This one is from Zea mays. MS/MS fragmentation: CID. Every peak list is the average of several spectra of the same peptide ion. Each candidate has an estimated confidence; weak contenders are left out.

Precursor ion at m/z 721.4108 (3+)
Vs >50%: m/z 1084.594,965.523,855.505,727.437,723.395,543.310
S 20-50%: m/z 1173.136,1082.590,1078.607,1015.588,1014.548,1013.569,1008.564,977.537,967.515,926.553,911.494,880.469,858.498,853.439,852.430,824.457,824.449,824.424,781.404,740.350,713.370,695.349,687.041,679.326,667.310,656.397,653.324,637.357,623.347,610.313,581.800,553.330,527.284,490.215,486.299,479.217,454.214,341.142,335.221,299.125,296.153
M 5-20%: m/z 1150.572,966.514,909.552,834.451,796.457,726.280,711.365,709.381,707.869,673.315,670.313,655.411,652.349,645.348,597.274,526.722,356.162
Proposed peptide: AALPDAALELLASAQAIGLTPR
Assignment confidence: 99%
PTMs: none
Elemental formula: C96H164N26O30
Calculated monoisotopic mass: 2161.2107 Da
From protein: Pentatricopeptide repeat-containing protein CRP1, chloroplastic (CRP1, A0A1D6IEG9)
Order not shown by the fragments: A1-A7, L19-R22
Peaks accounted for: y4 at 486.299 | y5 at 543.310 | y6 at 656.397 | y7 at 727.437 | y8 at 855.505 | y9 at 926.553 | y10 at 1013.569 | y11 at 1084.594 | b7 at 610.313 | b8 at 723.395 | b9 at 852.430 | b10 at 965.523 | b11 at 1078.607 | b9-18 at 834.451 | a9 at 824.449 | int PDAALE at 597.274 | b9 iso1 at 853.439 | b10 iso1 at 966.514